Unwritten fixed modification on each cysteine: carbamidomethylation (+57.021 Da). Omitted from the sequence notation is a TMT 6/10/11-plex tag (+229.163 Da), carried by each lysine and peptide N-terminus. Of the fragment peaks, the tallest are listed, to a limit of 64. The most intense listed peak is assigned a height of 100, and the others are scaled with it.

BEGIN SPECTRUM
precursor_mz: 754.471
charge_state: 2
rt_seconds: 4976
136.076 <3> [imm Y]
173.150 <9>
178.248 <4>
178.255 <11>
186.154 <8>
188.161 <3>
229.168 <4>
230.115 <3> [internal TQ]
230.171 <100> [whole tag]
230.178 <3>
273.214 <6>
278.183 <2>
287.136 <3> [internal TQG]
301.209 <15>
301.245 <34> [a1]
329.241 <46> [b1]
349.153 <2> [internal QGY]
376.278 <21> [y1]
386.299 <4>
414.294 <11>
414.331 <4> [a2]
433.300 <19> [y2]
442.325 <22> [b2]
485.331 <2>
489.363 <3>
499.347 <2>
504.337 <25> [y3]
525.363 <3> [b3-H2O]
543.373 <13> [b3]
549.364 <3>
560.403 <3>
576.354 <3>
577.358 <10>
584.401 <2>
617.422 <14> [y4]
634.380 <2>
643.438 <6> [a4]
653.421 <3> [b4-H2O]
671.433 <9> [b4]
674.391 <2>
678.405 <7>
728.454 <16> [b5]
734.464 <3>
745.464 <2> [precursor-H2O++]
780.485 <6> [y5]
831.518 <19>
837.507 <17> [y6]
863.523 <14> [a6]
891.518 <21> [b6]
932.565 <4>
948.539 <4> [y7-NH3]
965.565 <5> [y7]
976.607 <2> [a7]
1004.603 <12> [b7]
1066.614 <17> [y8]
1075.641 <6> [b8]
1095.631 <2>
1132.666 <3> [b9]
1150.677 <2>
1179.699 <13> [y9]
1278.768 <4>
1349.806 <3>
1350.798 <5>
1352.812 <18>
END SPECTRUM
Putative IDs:
#1 VITQGYIAGK: 99%
Monoisotopic mass: 1506.9176 Da
Share of listed intensity explained: 72%
Bonds covered: 9 of 9
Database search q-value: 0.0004
Residues the ladder does not order: none

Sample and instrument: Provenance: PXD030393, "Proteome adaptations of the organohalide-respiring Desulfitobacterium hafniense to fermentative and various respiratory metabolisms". Sampled organism(s): Desulfitobacterium hafniense DCB-2. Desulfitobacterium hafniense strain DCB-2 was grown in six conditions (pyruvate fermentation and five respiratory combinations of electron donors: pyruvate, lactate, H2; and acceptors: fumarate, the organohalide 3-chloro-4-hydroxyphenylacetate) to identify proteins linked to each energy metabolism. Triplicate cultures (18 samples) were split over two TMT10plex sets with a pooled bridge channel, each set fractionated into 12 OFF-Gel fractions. Sample conditions: strain: DCB-2; material: cells; extract: OFF-Gel peptide fraction; fraction: 12. Protein cleavage by trypsin. For these measurements the instrument was Orbitrap Fusion Lumos and fragmentation was done by HCD.